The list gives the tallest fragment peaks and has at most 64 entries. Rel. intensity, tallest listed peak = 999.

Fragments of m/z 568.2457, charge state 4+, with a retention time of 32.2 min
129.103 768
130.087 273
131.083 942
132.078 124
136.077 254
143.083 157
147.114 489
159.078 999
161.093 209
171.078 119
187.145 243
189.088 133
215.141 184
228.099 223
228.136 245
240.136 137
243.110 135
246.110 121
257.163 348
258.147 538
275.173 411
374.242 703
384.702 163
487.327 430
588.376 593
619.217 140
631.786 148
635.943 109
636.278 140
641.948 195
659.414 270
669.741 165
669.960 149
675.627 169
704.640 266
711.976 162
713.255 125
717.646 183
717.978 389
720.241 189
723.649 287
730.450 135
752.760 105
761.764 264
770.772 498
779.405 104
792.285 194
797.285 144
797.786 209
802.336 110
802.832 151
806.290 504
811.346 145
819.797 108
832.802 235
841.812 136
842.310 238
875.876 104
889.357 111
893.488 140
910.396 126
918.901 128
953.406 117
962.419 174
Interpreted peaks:
159.078: b2
131.083: a2
129.103: y1-18
374.242: y3
588.376: y5
258.147: y2-17
806.290: b15^2+
770.772: b14^2+
147.114: y1
487.327: y4
275.173: y2
257.163: y2-18
723.649: y20^3+
130.087: y1-17
659.414: y6
704.640: y19^3+
761.764: b14-18^2+
136.077: immonium Y
228.136: VQ internal
187.145: TI-28 internal
842.310: b16^2+ M+1
832.802: b16-18^2+
228.099: b3-18
797.786: b15-18^2+ M+1
161.093: ST-28 internal
641.948: y17^3+
215.141: TI internal
962.419: y17^2+
675.627: y18^3+
669.741: b12^2+
143.083: AA internal
802.832: y14-18^2+ M+1
631.786: y11^2+
797.285: b15-18^2+
841.812: b16^2+
730.450: y7
189.088: ST internal
918.901: y16^2+
910.396: y16-17^2+
713.255: b13^2+
246.110: b3
171.078: ST-18 internal
953.406: y17-18^2+
802.336: y14-18^2+
Match: TGSTSSKEDDYESDAATIVQK with a calcium ion in place of two protons (+37.947 Da); the site is not settled
Conf.: 0.90
Other possibilities: -
Precursor neutral mass: 2268.954 Da

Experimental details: The protein sample was treated with trypsin for digestion. Spectra were recorded on Orbitrap Exploris 480 using HCD fragmentation.